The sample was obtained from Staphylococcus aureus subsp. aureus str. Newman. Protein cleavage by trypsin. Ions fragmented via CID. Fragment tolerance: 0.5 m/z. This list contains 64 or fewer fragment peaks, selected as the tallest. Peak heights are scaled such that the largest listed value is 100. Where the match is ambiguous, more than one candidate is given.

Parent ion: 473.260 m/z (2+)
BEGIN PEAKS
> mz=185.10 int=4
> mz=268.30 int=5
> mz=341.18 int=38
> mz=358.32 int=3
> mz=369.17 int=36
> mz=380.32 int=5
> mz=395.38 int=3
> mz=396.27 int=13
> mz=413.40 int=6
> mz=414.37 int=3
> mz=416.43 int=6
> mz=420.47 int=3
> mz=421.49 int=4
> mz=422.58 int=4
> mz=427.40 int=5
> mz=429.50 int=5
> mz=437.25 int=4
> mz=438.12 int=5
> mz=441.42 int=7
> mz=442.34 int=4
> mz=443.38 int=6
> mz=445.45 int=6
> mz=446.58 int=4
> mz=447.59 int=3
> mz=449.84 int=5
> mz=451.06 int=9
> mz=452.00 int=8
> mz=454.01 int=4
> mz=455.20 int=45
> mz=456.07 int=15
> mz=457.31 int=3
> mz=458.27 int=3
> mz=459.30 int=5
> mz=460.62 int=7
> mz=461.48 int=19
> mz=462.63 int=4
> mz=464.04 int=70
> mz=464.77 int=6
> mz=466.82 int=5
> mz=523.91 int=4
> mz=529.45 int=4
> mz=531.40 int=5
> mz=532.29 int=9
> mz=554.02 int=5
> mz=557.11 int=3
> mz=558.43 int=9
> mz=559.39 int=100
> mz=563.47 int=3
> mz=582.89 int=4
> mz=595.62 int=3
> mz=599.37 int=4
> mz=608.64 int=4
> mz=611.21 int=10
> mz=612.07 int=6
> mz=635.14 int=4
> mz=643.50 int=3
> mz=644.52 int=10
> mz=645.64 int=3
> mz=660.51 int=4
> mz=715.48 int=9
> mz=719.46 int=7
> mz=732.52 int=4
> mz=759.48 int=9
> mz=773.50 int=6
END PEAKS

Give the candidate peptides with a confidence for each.
ETGVYQLK(+8.01) (fairly high)

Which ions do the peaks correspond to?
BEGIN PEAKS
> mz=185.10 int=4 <?>
> mz=268.30 int=5 <y2>
> mz=341.18 int=38 <?>
> mz=358.32 int=3 <?>
> mz=369.17 int=36 <b4-H2O>
> mz=380.32 int=5 <?>
> mz=395.38 int=3 <?>
> mz=396.27 int=13 <y3>
> mz=413.40 int=6 <?>
> mz=414.37 int=3 <?>
> mz=416.43 int=6 <?>
> mz=420.47 int=3 <?>
> mz=421.49 int=4 <?>
> mz=422.58 int=4 <?>
> mz=427.40 int=5 <?>
> mz=429.50 int=5 <?>
> mz=437.25 int=4 <?>
> mz=438.12 int=5 <?>
> mz=441.42 int=7 <?>
> mz=442.34 int=4 <?>
> mz=443.38 int=6 <?>
> mz=445.45 int=6 <?>
> mz=446.58 int=4 <?>
> mz=447.59 int=3 <?>
> mz=449.84 int=5 <?>
> mz=451.06 int=9 <?>
> mz=452.00 int=8 <?>
> mz=454.01 int=4 <?>
> mz=455.20 int=45 <?>
> mz=456.07 int=15 <?>
> mz=457.31 int=3 <?>
> mz=458.27 int=3 <?>
> mz=459.30 int=5 <?>
> mz=460.62 int=7 <?>
> mz=461.48 int=19 <?>
> mz=462.63 int=4 <?>
> mz=464.04 int=70 <p-H2O++>
> mz=464.77 int=6 <?>
> mz=466.82 int=5 <?>
> mz=523.91 int=4 <?>
> mz=529.45 int=4 <?>
> mz=531.40 int=5 <?>
> mz=532.29 int=9 <b5-H2O>
> mz=554.02 int=5 <?>
> mz=557.11 int=3 <?>
> mz=558.43 int=9 <?>
> mz=559.39 int=100 <y4>
> mz=563.47 int=3 <?>
> mz=582.89 int=4 <?>
> mz=595.62 int=3 <?>
> mz=599.37 int=4 <?>
> mz=608.64 int=4 <?>
> mz=611.21 int=10 <?>
> mz=612.07 int=6 <?>
> mz=635.14 int=4 <?>
> mz=643.50 int=3 <?>
> mz=644.52 int=10 <?>
> mz=645.64 int=3 <?>
> mz=660.51 int=4 <?>
> mz=715.48 int=9 <y6>
> mz=719.46 int=7 <?>
> mz=732.52 int=4 <?>
> mz=759.48 int=9 <?>
> mz=773.50 int=6 <b7-H2O>
END PEAKS

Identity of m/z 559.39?
The annotation at m/z 559.39 is y4, which stands for the last 4 residues (YQLK), charge 1+.

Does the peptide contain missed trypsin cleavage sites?
Zero.